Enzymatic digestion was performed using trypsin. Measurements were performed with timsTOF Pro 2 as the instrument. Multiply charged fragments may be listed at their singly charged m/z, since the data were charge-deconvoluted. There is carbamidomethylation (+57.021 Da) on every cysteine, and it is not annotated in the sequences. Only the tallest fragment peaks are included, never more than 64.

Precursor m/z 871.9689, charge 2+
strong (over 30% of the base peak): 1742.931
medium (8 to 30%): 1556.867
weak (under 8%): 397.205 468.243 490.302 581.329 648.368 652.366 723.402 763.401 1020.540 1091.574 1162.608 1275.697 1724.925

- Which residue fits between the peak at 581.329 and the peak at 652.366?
  A residue mass of 71.037, that of alanine (A), matches the observed gap of 71.037.

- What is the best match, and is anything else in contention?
  ADPLALAAEKDGTPVFK (0.99)

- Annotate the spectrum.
  b4 397.205, b5 468.243, y4 490.302, b6 581.329, y6 648.368, b7 652.366, b8 723.402, y7 763.401, y9 1020.540, y10 1091.574, y11 1162.608, y12 1275.697, y15 1556.867, prec 1742.931

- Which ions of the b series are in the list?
  b4, b5, b6, b7 and b8.

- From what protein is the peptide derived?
  Mitochondrial 10-formyltetrahydrofolate dehydrogenase (Aldh1l2, Q8K009), residues 61 to 77.

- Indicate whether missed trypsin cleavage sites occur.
  1, on the C-terminal side of K10.

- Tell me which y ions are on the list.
  y4, y6, y7, y9, y10, y11, y12 and y15.